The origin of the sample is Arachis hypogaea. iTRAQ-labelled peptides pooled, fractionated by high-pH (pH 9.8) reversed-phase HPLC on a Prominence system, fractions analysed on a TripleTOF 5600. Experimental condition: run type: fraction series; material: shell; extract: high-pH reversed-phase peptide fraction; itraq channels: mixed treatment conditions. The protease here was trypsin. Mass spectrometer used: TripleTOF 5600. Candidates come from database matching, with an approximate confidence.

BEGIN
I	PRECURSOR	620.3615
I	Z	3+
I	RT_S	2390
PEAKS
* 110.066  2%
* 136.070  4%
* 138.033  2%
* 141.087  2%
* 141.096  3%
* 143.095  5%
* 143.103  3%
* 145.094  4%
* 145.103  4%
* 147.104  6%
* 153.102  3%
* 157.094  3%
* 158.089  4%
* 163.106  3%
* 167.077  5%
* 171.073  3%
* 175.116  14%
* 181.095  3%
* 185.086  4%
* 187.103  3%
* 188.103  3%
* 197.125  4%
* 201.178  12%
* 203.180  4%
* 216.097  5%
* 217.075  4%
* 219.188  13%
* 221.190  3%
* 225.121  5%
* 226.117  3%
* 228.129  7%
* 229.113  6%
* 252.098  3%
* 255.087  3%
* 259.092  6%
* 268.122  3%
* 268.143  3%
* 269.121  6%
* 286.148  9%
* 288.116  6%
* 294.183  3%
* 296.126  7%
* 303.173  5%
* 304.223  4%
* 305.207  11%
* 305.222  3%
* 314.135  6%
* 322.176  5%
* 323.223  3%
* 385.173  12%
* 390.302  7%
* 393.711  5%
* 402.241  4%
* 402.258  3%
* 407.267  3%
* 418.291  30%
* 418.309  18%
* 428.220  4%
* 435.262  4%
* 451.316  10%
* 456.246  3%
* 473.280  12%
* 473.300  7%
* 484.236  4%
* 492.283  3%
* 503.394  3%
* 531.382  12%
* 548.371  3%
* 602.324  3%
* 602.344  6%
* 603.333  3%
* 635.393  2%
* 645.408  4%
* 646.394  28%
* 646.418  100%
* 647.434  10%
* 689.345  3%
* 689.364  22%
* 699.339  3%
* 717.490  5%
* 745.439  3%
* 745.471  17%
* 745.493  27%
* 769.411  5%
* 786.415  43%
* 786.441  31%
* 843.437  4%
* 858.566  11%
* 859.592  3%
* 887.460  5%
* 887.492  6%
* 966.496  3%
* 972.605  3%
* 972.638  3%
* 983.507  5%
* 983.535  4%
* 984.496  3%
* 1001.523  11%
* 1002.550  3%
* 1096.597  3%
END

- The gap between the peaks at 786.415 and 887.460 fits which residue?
  gap=101.045; residue=threonine (T); residue mass=101.048

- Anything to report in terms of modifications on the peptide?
  Affirmative: an iTRAQ 8-plex tag on the N-terminus.

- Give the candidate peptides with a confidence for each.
  #1 [iTRAQ8plex]-LLDVLNTPSEAVQR, very strong

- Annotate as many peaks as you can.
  {"y1": 175.116, "y2": 303.173, "y3": 402.241, "y4": 473.280, "y5": 602.324, "y6": 689.364, "y7": 786.415, "y7^2+": 393.711, "y8": 887.460, "b1": 418.291, "b2": 531.382, "b3": 646.418, "b4": 745.471, "b5": 858.566, "b6": 972.605, "y2-NH3": 286.148, "y9-H2O": 983.507, "a1": 390.302, "a2": 503.394, "int(NT-CO)": 188.103, "int(NT)": 216.097, "int(PSE-H2O)": 296.126, "int(PSE)": 314.135, "int(PSEA)": 385.173}

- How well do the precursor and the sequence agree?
  Compared with the calculated m/z (620.3562), the error amounts to +8.6 ppm.